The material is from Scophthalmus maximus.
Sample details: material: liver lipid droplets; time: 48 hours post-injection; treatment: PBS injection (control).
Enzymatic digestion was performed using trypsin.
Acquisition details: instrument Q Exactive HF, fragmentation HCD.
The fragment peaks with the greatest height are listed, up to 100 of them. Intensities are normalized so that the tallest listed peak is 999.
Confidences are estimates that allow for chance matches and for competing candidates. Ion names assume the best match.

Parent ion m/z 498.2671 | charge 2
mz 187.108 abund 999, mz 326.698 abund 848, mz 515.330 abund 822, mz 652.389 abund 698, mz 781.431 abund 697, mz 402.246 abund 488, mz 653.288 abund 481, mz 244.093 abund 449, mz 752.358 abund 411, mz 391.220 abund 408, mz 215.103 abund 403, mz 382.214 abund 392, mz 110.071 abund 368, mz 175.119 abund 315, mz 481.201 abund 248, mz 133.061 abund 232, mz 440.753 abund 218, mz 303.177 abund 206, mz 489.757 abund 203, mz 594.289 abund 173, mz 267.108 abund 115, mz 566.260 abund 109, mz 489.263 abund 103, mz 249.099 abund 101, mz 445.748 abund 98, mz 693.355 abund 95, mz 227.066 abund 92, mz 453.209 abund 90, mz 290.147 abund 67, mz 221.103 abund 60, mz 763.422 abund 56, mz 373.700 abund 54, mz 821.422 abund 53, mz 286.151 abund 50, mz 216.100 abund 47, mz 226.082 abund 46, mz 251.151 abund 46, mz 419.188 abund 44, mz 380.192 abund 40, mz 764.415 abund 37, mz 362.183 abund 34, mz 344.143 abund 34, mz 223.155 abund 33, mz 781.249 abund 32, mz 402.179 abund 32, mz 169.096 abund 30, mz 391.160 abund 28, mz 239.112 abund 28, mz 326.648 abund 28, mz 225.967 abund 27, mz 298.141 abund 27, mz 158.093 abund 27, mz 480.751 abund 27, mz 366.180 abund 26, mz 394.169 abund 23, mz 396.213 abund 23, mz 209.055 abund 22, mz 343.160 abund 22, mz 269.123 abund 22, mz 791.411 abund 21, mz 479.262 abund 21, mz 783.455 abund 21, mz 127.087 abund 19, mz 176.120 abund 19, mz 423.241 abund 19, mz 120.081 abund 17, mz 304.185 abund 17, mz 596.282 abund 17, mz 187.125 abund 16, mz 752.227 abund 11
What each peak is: 110.07: H immonium | 158.09: y1-NH3 | 175.12: y1 | 176.12: y1 M+1 | 187.11: a2 | 215.10: b2 | 223.16: internal-HL-CO | 239.11: internal-EH-CO | 249.10: internal-EH-H2O | 251.15: internal-HL | 267.11: internal-EH | 286.15: y2-NH3 | 303.18: y2 | 326.70: y5^2+ | 344.14: b3 | 362.18: internal-EHL-H2O | 366.18: internal-VEH | 380.19: internal-EHL | 382.21: y6-H2O^2+ | 391.22: y6^2+ | 402.25: y3 | 440.75: y7^2+ | 453.21: a4 | 479.26: internal-VEHL | 481.20: b4 | 489.26: p-H2O^2+ | 489.76: p-NH3^2+ | 515.33: y4 | 594.29: b5 | 652.39: y5 | 693.36: b6 | 763.42: y6-H2O | 781.43: y6 | 821.42: b7
Assignment: DVEHLVQR 0.99
Elemental formula: C42H70N14O14
Error: +0.1 ppm
Explained intensity: 76%
Bond coverage: 7 of 7
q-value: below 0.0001
Order taken from the database: none